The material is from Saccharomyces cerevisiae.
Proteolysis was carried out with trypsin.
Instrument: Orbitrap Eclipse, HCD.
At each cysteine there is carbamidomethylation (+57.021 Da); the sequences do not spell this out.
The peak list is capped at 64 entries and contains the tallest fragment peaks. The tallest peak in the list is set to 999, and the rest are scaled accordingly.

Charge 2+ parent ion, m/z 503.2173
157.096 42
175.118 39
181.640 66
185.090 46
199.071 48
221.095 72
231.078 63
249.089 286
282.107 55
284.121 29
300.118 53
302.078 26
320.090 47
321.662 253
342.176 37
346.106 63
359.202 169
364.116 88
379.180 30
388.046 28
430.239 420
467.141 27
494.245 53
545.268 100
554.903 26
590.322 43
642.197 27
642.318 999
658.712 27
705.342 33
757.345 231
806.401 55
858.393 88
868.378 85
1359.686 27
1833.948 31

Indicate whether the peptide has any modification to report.
Yes, the peptide is modified: oxidation on M1.

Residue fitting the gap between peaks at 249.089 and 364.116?
Peak-to-peak difference 115.027; matches aspartate (D), residue mass 115.027.

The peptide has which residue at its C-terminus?
It is arginine (R).

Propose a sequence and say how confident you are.
M[+15.9949]TDPDAPSR - 99%

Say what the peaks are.
- y1, 175.118
- y3, 359.202
- y4, 430.239
- y5, 545.268
- y6, 642.318
- y6^2, 321.662
- y7, 757.345
- y7^2, 379.180
- y8, 858.393
- b2, 249.089
- b3, 364.116
- y3-NH3, 342.176
- b2-CH4SO, 185.090
- b2-H2O, 231.078
- b3-CH4SO, 300.118
- b3-H2O, 346.106
- a2, 221.095
- int. PDA, 284.121

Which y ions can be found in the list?
y1, y3, y4, y5, y6, y7 and y8.

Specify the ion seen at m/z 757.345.
You are looking at y7 at m/z 757.345, which corresponds to the last 7 residues (DPDAPSR), charge 1+.

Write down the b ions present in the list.
b2 and b3.